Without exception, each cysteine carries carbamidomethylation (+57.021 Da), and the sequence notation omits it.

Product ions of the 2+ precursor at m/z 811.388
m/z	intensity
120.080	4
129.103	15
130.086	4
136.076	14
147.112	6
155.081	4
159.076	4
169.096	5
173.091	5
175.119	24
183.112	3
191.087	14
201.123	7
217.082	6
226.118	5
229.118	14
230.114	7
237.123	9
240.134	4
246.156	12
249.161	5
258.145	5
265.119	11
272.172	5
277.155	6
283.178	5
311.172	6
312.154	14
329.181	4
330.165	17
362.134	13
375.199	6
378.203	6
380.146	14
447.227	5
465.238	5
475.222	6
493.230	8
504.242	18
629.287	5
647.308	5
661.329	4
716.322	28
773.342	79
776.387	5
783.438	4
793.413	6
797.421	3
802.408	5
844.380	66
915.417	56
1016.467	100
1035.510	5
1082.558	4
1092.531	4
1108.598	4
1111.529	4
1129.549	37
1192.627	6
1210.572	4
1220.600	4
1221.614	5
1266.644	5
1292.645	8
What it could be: {"IDTYLTAAGPDEEAR": "99%"}
Formula: C69H108N18O27
Matched intensity: 77%
Backbone bonds with an ion: 12 of 14
Protein match: Carboxyvinyl-carboxyphosphonate phosphorylmutase (bcpA1, A0ABY3YUX1)
Protein positions: 171-185
Taxon: Streptomyces rimosus
Neutral mass: 1620.761 Da
Stretches of unproven order: I1-D2, P10-D11
Peak annotations: imm. Y at 136.076, internal GP at 155.081, internal TA at 173.091, y1 at 175.119, a2 at 201.123, internal DT at 217.082, internal AGP at 226.118, b2 at 229.118, internal TY-CO at 237.123, y2 at 246.156, internal YL-CO at 249.161, internal TY at 265.119, internal YL at 277.155, b3-H2O at 312.154, b3 at 330.165, internal DTY-H2O at 362.134, y3 at 375.199, internal TYL at 378.203, internal DTY at 380.146, a4 at 465.238, b4-H2O at 475.222, b4 at 493.230, y4 at 504.242, y6 at 716.322, y7 at 773.342, y8 at 844.380, y9 at 915.417, y10 at 1016.467, y11-H2O at 1111.529, y11 at 1129.549

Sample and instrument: Sample: Streptomyces rimosus subsp. rimosus. The sample: material: cells. Proteins were digested with trypsin. The data come from Q Exactive HF. These are deconvoluted peaks, so an ion of higher charge, the precursor included, can appear at its 1+ m/z.